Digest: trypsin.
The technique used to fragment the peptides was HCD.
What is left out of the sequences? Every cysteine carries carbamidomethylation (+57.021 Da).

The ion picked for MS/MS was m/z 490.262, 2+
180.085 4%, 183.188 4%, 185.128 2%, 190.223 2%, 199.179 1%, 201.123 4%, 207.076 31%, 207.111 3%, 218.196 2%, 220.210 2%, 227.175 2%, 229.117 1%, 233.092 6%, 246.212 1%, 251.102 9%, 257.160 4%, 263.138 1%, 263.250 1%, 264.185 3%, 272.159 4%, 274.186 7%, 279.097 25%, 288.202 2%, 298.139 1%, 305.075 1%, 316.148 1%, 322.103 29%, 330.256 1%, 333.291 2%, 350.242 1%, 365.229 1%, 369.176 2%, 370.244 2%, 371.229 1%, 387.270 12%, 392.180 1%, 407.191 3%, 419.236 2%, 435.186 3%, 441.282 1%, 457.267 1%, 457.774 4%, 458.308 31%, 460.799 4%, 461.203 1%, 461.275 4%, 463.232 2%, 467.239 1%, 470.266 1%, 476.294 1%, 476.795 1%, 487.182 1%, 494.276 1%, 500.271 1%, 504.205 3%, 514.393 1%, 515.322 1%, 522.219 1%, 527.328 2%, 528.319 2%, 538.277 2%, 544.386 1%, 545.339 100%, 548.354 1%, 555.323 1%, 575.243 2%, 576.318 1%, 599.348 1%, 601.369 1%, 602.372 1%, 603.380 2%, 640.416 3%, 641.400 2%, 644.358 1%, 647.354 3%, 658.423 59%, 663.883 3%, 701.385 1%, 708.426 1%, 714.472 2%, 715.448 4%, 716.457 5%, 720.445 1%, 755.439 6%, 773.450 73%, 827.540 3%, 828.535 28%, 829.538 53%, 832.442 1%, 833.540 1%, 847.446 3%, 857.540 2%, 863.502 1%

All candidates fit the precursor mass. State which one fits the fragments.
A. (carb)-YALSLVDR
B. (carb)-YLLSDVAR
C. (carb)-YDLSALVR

C ((carb)-YDLSALVR). The matched b and y ions number 2 for A, 2 for B and 10 for C.

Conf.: 99%
Assigned peaks: y2 at 274.19; y3 at 387.27; y4 at 458.31; y5 at 545.34; y6 at 658.42; y7 at 773.45; b1 at 207.08; b2 at 322.10; b3 at 435.19; b4 at 522.22; y2-NH3 at 257.16; y3-NH3 at 370.24; y4-NH3 at 441.28; y5-H2O at 527.33; y6-H2O at 640.42; y6-NH3 at 641.40; y7-H2O at 755.44; b4-H2O at 504.21; b5-H2O at 575.24; a3 at 407.19; int(AL) at 185.13; int(LS) at 201.12; int(DL) at 229.12; int(LSA) at 272.16; int(DLS-H2O) at 298.14; int(DLS) at 316.15; int(SALV) at 371.23